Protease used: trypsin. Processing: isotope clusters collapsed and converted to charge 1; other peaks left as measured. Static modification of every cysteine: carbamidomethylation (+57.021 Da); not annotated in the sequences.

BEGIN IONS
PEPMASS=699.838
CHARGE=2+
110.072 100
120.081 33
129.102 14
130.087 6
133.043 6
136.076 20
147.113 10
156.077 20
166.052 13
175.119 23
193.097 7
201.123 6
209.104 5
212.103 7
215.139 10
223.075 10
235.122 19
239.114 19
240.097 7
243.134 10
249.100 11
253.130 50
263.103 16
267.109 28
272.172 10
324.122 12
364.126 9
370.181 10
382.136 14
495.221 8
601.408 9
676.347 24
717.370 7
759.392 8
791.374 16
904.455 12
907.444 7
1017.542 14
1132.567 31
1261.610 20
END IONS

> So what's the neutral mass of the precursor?
Evaluating 2 × (m/z − 1.00728) gives 1397.661 Da.

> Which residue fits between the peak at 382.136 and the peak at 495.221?
Gap: 113.085 | Match: leucine or isoleucine (L/I) | Residue mass: 113.084

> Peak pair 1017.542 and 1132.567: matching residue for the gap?
Observed difference: 115.025. Matching residue: aspartate (D). Residue mass: 115.027.

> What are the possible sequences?
HEDLIDVLCER (very high, 99%)

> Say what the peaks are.
* 110.072 = immonium H
* 133.043 = immonium C(cam)
* 175.119 = y1
* 239.114 = a2
* 249.100 = b2-H2O
* 267.109 = b2
* 364.126 = b3-H2O
* 382.136 = b3
* 495.221 = b4
* 676.347 = y5
* 791.374 = y6
* 904.455 = y7
* 1017.542 = y8
* 1132.567 = y9
* 1261.610 = y10

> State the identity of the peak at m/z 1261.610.
The signal at m/z 1261.610 is annotated y10: the last 10 residues (EDLIDVLCER), charge 1+.

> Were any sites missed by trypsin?
The peptide contains none.

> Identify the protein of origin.
Carboxypeptidase D isoform X1 (LOC118274736, A0A9R0EWG1, Spodoptera frugiperda), residues 1050 to 1060.

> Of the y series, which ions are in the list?
y1, y5, y6, y7, y8, y9 and y10.